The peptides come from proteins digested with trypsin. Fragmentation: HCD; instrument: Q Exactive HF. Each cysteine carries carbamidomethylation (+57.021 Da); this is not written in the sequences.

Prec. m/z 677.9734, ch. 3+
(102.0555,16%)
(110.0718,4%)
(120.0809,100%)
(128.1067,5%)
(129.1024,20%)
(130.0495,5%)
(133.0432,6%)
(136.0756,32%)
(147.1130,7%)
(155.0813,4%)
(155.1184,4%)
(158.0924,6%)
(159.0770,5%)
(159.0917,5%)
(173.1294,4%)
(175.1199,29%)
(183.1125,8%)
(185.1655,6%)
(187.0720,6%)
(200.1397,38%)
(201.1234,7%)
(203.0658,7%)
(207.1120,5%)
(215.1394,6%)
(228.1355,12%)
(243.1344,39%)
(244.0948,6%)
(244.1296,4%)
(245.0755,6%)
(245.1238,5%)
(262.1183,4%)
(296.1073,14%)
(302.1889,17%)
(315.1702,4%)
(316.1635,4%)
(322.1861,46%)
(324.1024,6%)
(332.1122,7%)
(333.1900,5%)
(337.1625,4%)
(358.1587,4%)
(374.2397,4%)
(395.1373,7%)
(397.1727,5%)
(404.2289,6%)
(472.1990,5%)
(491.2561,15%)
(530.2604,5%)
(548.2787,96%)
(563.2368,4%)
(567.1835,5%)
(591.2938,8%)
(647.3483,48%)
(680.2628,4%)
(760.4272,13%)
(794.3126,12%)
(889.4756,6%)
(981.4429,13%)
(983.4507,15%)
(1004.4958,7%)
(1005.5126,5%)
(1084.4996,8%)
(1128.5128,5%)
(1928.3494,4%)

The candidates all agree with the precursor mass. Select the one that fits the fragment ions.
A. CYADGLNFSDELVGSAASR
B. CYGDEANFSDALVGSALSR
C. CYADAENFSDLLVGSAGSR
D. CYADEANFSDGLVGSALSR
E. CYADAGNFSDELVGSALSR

Candidate A.

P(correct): 99%
Peak identities: 175.1199 is y1, 333.1900 is y3, 404.2289 is y4, 491.2561 is y5, 548.2787 is y6, 647.3483 is y7, 760.4272 is y8, 889.4756 is y9, 1004.4958 is y10, 324.1024 is b2, 395.1373 is b3, 567.1835 is b5, 680.2628 is b6, 794.3126 is b7, 158.0924 is y1-NH3, 245.1238 is y2-NH3, 316.1635 is y3-NH3, 530.2604 is y6-H2O, 315.1702 is y7-H2O++, 133.0432 is a1, 296.1073 is a2, 159.0770 is internal-SA, 187.0720 is internal-AD, 200.1397 is internal-LN-CO, 203.0658 is internal-SD, 215.1394 is internal-EL-CO, 228.1355 is internal-LN, 243.1344 is internal-EL, 244.0948 is internal-ADG, 244.1296 is internal-VGS, 245.0755 is internal-DE, 262.1183 is internal-NF, 358.1587 is internal-DEL, 102.0555 is imm. E, 120.0809 is imm. F, 136.0756 is imm. Y